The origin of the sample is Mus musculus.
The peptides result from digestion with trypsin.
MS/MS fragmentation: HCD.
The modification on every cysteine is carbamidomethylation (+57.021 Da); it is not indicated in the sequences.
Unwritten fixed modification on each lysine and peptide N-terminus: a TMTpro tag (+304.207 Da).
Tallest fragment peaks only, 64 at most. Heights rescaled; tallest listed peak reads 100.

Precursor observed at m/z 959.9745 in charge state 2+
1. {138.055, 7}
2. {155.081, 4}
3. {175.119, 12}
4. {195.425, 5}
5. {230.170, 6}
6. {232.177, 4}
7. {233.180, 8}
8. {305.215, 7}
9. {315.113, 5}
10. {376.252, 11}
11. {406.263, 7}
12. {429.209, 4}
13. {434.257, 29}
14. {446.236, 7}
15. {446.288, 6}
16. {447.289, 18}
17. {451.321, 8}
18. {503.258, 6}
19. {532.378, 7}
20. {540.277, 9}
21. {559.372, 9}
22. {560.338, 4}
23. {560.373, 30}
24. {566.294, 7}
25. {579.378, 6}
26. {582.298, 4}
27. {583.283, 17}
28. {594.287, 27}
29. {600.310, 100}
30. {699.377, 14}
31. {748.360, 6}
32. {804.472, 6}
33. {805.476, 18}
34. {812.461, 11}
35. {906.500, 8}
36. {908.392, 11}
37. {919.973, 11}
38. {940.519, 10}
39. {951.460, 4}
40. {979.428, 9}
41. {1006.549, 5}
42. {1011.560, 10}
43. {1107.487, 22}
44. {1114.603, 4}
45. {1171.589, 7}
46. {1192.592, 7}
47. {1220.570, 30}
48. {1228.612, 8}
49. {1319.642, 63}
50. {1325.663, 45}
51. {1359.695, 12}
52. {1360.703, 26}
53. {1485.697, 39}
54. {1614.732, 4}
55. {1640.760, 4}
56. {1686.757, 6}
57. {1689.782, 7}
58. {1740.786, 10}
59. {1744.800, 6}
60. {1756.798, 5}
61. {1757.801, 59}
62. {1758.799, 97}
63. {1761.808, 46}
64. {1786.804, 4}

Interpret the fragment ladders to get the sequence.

In neutral form, the 2+ precursor at m/z 959.9745 has a mass of 1917.934 Da.

Stepping through the y ions from the C-terminus, beginning from water plus a proton (19.018):
y1 175.119: +156.101 = R
y? 446.236: +271.117 = a gap (could be D + R, in either order)
y? 503.258: +57.022 = G
y? 600.310: +97.052 = P
y? 699.377: +99.067 = V
y? 812.461: +113.084 = L/I
y? 940.519: +128.058 = Q
y? 1011.560: +71.041 = A
y? 1171.589: +160.029 = C(+57.02)
y? 1228.612: +57.023 = G
y? 1325.663: +97.051 = P
y? 1485.697: +160.034 = C(+57.02)
Remaining mass between the last y ion and MH+: 433.24 = E with the terminal +304.21

For the b series, read from the N-terminus and start from a proton (1.007):
b1 434.257: +433.250 = E with the terminal +304.21
b2 594.287: +160.030 = C(+57.02)
b4 748.360: +154.073 = a gap (could be G + P, in either order)
b5 908.392: +160.032 = C(+57.02)
b6 979.428: +71.036 = A
b7 1107.487: +128.059 = Q
b8 1220.570: +113.083 = L/I
b9 1319.642: +99.072 = V

Result: ECPGCAQLVPG[271.117 Da]R, incomplete where a mass is shown. L stands for leucine or isoleucine, which have the same mass.

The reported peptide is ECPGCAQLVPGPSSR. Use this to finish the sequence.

PSS weighs 271.117, for the gap of 271.117.
Whole peptide: calculated 1917.936 Da, measured 1917.934.

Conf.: confident, 99%
Ion assignments: 155.081 = int PG | 175.119 = y1 | 305.215 = intact tag | 315.113 = int CPG | 406.263 = a1 | 429.209 = y4-NH3 | 434.257 = b1 | 446.236 = y4 | 503.258 = y5 | 566.294 = a2 | 582.298 = y6-H2O | 583.283 = y6-NH3 | 594.287 = b2 | 600.310 = y6 | 699.377 = y7 | 748.360 = b4 | 812.461 = y8 | 908.392 = b5 | 940.519 = y9 | 951.460 = p-NH3^2 | 979.428 = b6 | 1011.560 = y10 | 1107.487 = b7 | 1171.589 = y11 | 1220.570 = b8 | 1228.612 = y12 | 1319.642 = b9 | 1325.663 = y13 | 1485.697 = y14 | 1640.760 = b13-NH3